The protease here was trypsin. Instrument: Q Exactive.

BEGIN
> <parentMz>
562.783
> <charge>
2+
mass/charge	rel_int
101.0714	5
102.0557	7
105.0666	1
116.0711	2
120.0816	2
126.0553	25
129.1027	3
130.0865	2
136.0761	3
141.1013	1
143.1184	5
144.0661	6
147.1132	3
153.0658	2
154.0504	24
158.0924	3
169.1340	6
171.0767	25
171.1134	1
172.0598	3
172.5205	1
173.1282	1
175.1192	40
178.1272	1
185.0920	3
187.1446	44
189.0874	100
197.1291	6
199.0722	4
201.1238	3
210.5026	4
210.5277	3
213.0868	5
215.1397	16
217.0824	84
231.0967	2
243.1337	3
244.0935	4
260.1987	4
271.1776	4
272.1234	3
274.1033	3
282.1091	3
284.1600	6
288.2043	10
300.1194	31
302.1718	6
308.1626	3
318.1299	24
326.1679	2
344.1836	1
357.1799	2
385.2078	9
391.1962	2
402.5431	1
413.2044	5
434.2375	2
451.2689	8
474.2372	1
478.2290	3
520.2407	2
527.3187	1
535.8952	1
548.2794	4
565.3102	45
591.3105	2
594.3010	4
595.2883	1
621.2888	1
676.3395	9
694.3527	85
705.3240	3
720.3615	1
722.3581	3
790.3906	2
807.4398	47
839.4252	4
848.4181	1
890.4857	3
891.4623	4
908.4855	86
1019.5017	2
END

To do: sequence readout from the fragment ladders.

Precursor record: m/z 562.783 | charge 2+ | neutral mass 1123.551 Da.

y ions, from the C-terminus, starting at water plus a proton (19.018):
y1 175.1192: +156.1014 = R
y2 288.2043: +113.0851 = L/I
y3 451.2689: +163.0646 = Y
y4 565.3102: +114.0413 = N
y5 694.3527: +129.0425 = E
y6 807.4398: +113.0871 = L/I
y7 908.4855: +101.0457 = T
Subtracting the last y ion from MH+: 216.07 = a gap that may be D + T, or E + S (this step gives no order)

b fragments, read from the N-terminus, starting with one proton (1.007):
b2 217.0824: +216.0751 = a gap that may be C + L/I, or D + T, or E + S (this step gives no order)
b3 318.1299: +101.0475 = T

That gives [216.0751]TLENYLR; these steps do not settle the rest. Any L could be I.

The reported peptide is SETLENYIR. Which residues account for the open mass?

SE accounts for the 216.0751 gap (calc. 216.075).
The whole peptide comes to 1123.551 Da, against 1123.551 measured.

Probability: 99%
Labelled peaks: 175.1192 y1, 288.2043 y2, 451.2689 y3, 565.3102 y4, 694.3527 y5, 807.4398 y6, 908.4855 y7, 217.0824 b2, 318.1299 b3, 158.0924 y1-NH3, 271.1776 y2-NH3, 434.2375 y3-NH3, 548.2794 y4-NH3, 676.3395 y5-H2O, 891.4623 y7-NH3, 199.0722 b2-H2O, 300.1194 b3-H2O, 413.2044 b4-H2O, 189.0874 a2, 187.1446 internal TL-CO, 197.1291 internal TL-H2O, 213.0868 internal ET-H2O, 215.1397 internal TL, 231.0967 internal ET, 243.1337 internal LE, 244.0935 internal EN, 344.1836 internal ETL, 357.1799 internal LEN, 391.1962 internal NYI, 520.2407 internal LENY, 102.0557 immonium E, 136.0761 immonium Y